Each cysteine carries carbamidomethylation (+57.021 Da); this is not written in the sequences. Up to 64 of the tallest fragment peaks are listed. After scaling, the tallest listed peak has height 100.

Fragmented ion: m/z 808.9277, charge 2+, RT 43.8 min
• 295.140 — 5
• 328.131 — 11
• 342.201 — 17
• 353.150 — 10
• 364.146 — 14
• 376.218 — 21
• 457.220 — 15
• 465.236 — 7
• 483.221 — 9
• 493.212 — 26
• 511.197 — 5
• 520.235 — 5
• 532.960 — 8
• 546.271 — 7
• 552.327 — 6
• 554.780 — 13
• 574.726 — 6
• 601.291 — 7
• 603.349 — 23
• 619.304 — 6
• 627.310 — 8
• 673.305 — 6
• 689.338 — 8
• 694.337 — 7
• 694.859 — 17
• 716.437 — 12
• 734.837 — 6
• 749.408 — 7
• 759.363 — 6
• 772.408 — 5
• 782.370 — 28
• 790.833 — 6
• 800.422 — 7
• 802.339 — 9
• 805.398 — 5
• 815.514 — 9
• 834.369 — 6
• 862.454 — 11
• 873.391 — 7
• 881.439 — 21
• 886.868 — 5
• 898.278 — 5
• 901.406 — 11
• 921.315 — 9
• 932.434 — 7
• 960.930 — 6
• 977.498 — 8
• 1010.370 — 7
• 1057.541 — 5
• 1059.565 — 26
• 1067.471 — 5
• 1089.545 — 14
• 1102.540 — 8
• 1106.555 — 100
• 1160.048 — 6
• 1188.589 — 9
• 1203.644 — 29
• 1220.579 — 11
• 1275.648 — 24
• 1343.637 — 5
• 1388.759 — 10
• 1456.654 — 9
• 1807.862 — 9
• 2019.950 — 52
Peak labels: y3 +TQK (376.218); y5 +NI (603.349); y6 +L (716.437); y7 +V (815.514); y9 +DE (1059.565); y10 +E (1188.589); y11 +S (1275.648); y12^2 +L (694.859); b3 +DIL (342.201); b6 +SED (673.305); b7 +E (802.339); b8 +V (901.406); prec-NH3^2 (800.422)
Top hit: DILSEDEVLNITQK, near certain
PTMs: none
Formula: C69H117N17O27
Error: +6.4 ppm
Share of listed intensity explained: 24%
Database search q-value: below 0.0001
Order taken from the database: D1-I2, N10-I11, T12-K14

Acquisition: The analysed material came from Flavobacterium johnsoniae. The digest was prepared with trypsin. Which instrument? timsTOF Pro.